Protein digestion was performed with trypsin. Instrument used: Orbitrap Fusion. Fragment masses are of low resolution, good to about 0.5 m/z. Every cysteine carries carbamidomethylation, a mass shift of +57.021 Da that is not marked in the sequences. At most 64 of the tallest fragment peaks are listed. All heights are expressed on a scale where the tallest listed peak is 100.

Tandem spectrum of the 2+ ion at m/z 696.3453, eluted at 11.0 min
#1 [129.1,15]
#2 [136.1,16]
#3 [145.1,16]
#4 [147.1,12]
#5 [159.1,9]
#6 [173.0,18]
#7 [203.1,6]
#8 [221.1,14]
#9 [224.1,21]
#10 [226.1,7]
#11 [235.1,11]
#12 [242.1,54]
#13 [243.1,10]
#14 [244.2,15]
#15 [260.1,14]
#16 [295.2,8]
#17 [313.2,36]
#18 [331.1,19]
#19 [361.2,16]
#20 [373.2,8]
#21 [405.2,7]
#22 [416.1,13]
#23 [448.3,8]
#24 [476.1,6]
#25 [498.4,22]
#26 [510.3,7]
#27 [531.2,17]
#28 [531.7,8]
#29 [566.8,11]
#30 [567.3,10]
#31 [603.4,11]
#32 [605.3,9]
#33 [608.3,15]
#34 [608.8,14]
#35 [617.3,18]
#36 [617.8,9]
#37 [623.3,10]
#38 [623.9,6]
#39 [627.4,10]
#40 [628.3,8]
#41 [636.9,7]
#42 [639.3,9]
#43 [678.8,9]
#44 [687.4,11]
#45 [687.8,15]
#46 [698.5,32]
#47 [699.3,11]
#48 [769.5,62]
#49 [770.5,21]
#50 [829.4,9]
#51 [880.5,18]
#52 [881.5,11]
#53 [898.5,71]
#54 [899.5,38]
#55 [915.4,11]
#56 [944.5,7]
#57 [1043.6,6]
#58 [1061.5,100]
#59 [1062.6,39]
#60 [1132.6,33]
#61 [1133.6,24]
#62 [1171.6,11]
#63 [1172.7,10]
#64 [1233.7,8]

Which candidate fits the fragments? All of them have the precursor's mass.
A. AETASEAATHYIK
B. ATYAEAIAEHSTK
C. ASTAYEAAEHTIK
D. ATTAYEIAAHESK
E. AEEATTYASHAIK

ASTAYEAAEHTIK, candidate C. Count of matched b and y ions: 7 for A, 3 for B, 17 for C, 4 for D and 12 for E.

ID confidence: 99%
Matched peaks: 129.1: y1-H2O | 136.1: imm. Y | 147.1: y1 | 159.1: b2 | 242.1: b3-H2O | 260.1: b3 or y2 | 313.2: b4-H2O | 331.1: b4 | 361.2: y3 | 476.1: b5-H2O | 498.4: y4 | 566.8: y10 2+ or b11 2+ | 605.3: b6-H2O | 617.3: y11 2+ | 623.3: b6 | 627.4: y5 | 687.4: precursor-H2O 2+ | 698.5: y6 | 699.3: y6 isotope | 769.5: y7 | 770.5: y7 isotope | 880.5: y8-H2O | 898.5: y8 | 899.5: y8 isotope | 1043.6: y9-H2O | 1061.5: y9 | 1062.6: y9 isotope | 1132.6: y10 | 1133.6: y10 isotope | 1233.7: y11